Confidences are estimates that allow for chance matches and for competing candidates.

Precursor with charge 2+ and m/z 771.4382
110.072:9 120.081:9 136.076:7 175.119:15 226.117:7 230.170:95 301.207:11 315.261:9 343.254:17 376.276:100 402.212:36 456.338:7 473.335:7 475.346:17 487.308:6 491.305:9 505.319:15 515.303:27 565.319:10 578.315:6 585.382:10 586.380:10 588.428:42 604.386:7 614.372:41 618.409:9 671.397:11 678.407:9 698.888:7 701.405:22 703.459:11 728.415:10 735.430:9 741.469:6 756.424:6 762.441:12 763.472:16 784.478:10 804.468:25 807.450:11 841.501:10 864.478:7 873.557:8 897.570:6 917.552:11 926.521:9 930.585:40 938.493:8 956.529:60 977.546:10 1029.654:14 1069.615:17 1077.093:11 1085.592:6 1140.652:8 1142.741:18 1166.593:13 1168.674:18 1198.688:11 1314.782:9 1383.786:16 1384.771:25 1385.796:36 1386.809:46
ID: [+229.1629]-ATYLEMLDK[+229.1629]
Estimated probability: 0.99
Other contenders: none close
Theoretical neutral mass: 1540.8577 Da
Matched intensity: 29%
Cleavages seen: 7 of 8
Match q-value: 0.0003
Residues whose order the peaks leave open: T2-Y3
Fragment assignments: y1 at 376.276 | y2 at 491.305 | y3 at 604.386 | y4 at 735.430 | y5 at 864.478 | y6 at 977.546 | b1 at 301.207 | b3 at 565.319 | b4 at 678.407 | b5 at 807.450 | b6 at 938.493 | b8 at 1166.593 | y3-H2O at 586.380 | precursor-H2O++ at 762.441 | imm(Y) at 136.076 | cleaved tag at 230.170

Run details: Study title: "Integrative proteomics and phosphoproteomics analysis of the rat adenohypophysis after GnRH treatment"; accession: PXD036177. The origin of the sample is Rattus norvegicus. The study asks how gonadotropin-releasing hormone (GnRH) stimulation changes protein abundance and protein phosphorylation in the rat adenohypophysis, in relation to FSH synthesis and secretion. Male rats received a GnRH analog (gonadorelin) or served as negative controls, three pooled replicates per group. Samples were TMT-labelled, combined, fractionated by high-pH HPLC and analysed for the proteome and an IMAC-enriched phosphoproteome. Experimental condition: material: adenohypophysis; multiplexed conditions: negative control and GnRH (gonadorelin) treated. enzyme=trypsin. Recorded with HCD fragmentation (instrument: Q Exactive HF).